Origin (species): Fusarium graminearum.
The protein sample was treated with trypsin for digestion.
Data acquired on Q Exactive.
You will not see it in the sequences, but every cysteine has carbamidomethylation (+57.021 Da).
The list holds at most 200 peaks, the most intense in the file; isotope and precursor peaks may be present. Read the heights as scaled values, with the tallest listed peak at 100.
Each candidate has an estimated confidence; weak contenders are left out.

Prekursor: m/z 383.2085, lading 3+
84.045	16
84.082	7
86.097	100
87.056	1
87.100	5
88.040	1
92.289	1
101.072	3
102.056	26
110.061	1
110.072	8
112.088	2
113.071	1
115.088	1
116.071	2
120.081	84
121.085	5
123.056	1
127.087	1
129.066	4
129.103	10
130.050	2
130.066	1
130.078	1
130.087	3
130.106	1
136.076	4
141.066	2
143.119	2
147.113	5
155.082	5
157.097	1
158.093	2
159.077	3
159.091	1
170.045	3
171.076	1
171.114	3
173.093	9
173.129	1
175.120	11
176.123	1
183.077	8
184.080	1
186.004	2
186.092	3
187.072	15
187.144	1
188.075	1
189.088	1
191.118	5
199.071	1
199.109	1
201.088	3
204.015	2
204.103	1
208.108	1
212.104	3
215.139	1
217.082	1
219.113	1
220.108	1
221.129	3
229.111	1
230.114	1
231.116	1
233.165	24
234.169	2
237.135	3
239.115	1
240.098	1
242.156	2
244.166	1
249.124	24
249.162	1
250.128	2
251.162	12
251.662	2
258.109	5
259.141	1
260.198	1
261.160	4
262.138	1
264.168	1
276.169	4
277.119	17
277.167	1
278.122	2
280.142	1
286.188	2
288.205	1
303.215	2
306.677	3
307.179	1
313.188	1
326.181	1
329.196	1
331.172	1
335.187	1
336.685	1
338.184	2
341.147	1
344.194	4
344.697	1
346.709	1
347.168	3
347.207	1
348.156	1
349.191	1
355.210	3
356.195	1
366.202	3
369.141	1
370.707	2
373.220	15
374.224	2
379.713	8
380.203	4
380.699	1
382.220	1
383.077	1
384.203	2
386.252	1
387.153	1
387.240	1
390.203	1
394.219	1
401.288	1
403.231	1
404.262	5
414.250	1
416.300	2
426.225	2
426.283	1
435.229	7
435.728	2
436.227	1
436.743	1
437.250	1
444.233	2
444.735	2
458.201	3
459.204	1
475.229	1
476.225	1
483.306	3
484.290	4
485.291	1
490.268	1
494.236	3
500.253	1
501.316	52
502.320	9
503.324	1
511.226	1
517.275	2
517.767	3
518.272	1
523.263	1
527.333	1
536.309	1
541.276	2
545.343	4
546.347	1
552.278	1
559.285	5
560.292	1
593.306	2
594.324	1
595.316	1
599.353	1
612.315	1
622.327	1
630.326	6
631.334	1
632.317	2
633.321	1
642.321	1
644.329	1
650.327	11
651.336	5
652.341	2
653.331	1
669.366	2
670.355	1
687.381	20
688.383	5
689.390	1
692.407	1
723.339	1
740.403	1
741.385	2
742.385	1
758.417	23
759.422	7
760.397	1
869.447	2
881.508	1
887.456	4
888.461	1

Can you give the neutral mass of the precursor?
Subtract 1.00728 from the m/z and multiply the result by 3: 1146.604 Da.

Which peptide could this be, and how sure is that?
- LFEAGEPTRK: near certain

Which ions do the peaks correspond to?
imm E-H2O	84.05
imm K-NH3	84.08
imm L/I	86.10
imm L/I M+1	87.10
internal AG-CO	101.07
imm E	102.06
imm R-NH3	112.09
imm F	120.08
imm F M+1	121.09
internal AG	129.07
y1-H2O	129.10
y1-NH3	130.09
y1	147.11
internal GE-CO	159.08
internal PT-CO	171.11
internal EA-CO	173.09
internal EA-H2O	183.08
internal EA-H2O M+1	184.08
internal GE	187.07
internal GE M+1	188.08
internal PT	199.11
internal EA	201.09
a2	233.17
a2 M+1	234.17
internal EAG-H2O	240.10
y4-H2O^2+	242.16
internal FE-CO	249.12
internal FE-CO M+1	250.13
y4^2+	251.16
y4^2+ M+1	251.66
internal EAG	258.11
b2	261.16
internal FE	277.12
internal FE M+1	278.12
y2-NH3	286.19
y2	303.22
y5-H2O^2+	306.68
y5-H2O^2+ M+1	307.18
y6-H2O^2+	335.19
y6^2+	344.19
y6^2+ M+1	344.70
internal FEA	348.16
internal PTR	355.21
y7-H2O^2+	370.71
y7^2+	379.71
y3-H2O	386.25
internal EAGE	387.15
y3-NH3	387.24
b3	390.20
y3	404.26
y8-H2O^2+	435.23
y8-H2O^2+ M+1	435.73
y8-H2O^2+ M+2	436.23
y8^2+	444.23
y8^2+ M+1	444.74
y4-H2O	483.31
y4-NH3	484.29
y4-NH3 M+1	485.29
b5-H2O	500.25
y4	501.32
y4 M+1	502.32
y4 M+2	503.32
y9^2+	517.77
y9^2+ M+1	518.27
y6-H2O	669.37
y6-NH3	670.36
y6	687.38
y6 M+1	688.38
y6 M+2	689.39
y7-H2O	740.40
y7-NH3	741.39
y7-NH3 M+1	742.39
y7	758.42
y7 M+1	759.42
y8-H2O	869.45
y8	887.46
y8 M+1	888.46

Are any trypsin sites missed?
1 missed, following R9.